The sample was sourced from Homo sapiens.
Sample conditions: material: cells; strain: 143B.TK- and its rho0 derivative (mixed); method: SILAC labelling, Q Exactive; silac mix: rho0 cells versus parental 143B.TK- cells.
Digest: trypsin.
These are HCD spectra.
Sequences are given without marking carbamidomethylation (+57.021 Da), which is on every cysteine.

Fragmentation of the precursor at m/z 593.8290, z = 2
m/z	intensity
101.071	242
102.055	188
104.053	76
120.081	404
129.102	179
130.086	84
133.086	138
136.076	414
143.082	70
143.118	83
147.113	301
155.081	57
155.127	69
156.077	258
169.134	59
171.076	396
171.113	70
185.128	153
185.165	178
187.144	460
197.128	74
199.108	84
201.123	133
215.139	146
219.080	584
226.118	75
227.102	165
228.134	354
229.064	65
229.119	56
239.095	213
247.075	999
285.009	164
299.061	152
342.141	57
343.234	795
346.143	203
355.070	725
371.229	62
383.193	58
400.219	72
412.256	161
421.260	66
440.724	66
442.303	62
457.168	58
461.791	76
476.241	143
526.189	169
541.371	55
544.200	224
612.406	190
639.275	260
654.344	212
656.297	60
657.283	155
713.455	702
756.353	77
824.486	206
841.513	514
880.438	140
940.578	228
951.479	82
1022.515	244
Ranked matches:
* N[+0.9840]MVQTAVVPVK (confidence 0.99)
PTMs: deamidation on N1
Elemental formula: C52H91N13O16S
Bonds covered: 8 of 10
From protein: Nuclear inhibitor of protein phosphatase 1 (PPP1R8, Q12972)
Ion assignments:
m/z 147.11: y1 +K
m/z 343.23: y3 +PV
m/z 442.30: y4 +V
m/z 541.37: y5 +V
m/z 612.41: y6 +A
m/z 713.46: y7 +T
m/z 841.51: y8 +Q
m/z 421.26: y8 2+
m/z 940.58: y9 +V
m/z 247.08: b2 +N[+0.9840]M
m/z 346.14: b3 +V
m/z 129.10: y1-H2O
m/z 130.09: y1-NH3
m/z 824.49: y8-NH3
m/z 412.26: y8-H2O 2+
m/z 461.79: y9-H2O 2+
m/z 229.06: b2-H2O
m/z 219.08: a2
m/z 143.12: int(AV-CO)
m/z 169.13: int(VP-CO)
m/z 171.11: int(AV)
m/z 197.13: int(VP)
m/z 228.13: int(VQ)
m/z 371.23: int(TAVV)
m/z 400.22: int(VQTA)
m/z 101.07: imm. Q
m/z 104.05: imm. M